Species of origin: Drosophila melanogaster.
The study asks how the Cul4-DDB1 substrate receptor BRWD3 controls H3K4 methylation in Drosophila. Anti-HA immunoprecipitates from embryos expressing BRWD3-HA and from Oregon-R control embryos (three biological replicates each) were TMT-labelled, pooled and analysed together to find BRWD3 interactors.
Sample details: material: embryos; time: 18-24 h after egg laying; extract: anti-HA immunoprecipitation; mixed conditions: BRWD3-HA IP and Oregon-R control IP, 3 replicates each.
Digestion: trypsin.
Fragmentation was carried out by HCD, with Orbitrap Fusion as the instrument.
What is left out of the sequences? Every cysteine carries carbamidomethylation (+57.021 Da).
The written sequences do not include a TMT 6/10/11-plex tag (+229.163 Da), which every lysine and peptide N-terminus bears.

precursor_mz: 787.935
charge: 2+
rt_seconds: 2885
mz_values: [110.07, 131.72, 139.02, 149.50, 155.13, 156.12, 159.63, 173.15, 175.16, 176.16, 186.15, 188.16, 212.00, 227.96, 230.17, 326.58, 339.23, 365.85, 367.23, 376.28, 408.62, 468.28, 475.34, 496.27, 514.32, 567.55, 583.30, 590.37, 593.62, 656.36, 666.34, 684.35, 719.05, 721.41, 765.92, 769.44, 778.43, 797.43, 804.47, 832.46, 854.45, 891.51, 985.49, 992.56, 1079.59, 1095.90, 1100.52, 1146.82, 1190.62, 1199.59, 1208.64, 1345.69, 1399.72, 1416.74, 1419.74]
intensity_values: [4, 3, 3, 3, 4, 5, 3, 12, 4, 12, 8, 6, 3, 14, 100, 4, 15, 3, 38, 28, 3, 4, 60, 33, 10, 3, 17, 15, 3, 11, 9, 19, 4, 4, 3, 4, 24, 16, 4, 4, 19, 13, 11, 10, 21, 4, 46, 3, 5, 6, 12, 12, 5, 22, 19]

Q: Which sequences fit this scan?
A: HESTLGMDVK
Confidence: 99%

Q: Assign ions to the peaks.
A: 230.17 = intact tag; 475.34 = y2; 1100.52 = b8; 367.23 = b1; 496.27 = b2; 376.28 = y1; 778.43 = y5; 1079.59 = y8; 684.35 = b4; 854.45 = b6; 583.30 = b3; 797.43 = b5; 339.23 = a1; 590.37 = y3; 891.51 = y6; 1208.64 = y9; 656.36 = a4; 985.49 = b7; 992.56 = y7; 666.34 = b4-H2O; 1199.59 = b9; 1190.62 = y9-H2O; 769.44 = a5; 468.28 = a2; 110.07 = imm H; 721.41 = y4

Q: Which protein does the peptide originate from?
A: Large ribosomal subunit protein eL29 (RpL29, Q24154), residues 29 to 38; it is shared, with other genes numbering 1.

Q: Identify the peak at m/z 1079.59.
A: The peak at m/z 1079.59 is assigned to y8, which represents the last 8 residues (STLGMDVK), charge 1+.

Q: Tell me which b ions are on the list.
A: b1, b2, b3, b4, b5, b6, b7, b8 and b9.

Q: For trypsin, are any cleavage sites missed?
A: Missed cleavages: none.